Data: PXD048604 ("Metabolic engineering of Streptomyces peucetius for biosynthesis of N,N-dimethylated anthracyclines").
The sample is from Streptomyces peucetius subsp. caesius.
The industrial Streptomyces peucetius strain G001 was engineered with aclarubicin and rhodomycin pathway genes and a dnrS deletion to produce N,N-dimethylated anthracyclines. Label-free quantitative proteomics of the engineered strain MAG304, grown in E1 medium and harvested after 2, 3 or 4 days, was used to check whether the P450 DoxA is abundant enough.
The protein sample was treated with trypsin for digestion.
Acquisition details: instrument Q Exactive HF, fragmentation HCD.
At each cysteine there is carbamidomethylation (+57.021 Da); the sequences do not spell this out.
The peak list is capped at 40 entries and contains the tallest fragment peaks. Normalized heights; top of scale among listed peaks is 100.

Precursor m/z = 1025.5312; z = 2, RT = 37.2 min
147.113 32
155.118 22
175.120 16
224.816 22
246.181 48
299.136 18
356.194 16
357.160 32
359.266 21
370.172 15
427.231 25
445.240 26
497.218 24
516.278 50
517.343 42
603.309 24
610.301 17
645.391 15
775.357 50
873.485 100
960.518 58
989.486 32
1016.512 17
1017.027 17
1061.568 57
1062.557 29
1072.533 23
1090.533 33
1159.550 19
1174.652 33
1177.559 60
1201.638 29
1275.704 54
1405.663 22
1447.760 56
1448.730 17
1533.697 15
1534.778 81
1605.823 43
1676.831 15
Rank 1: KSASAASGDTLTSPMQGTIVK
Confidence in the match: very high, 99%
Mods: none
Calculated monoisotopic mass: 2049.0412 Da
Precursor error: +3.2 ppm
Share of listed intensity explained: 78%
Bond coverage: 12 of 20
Measured neutral mass: 2049.048 Da
Labelled peaks:
ion	m/z
y(1)	147.113
y(2)	246.181
b(4)-H2O	356.194
internal PMQ	357.160
y(3)	359.266
b(5)-H2O	427.231
b(5)	445.240
b(6)	516.278
b(7)	603.309
y(6)	645.391
b(9)	775.357
y(8)	873.485
y(9)	960.518
b(11)	989.486
precursor-H2O^2+	1016.512
y(10)	1061.568
b(12)-H2O	1072.533
b(12)	1090.533
b(13)-H2O	1159.550
y(11)	1174.652
b(13)	1177.559
y(12)	1275.704
b(15)	1405.663
y(14)	1447.760
y(15)	1534.778
y(16)	1605.823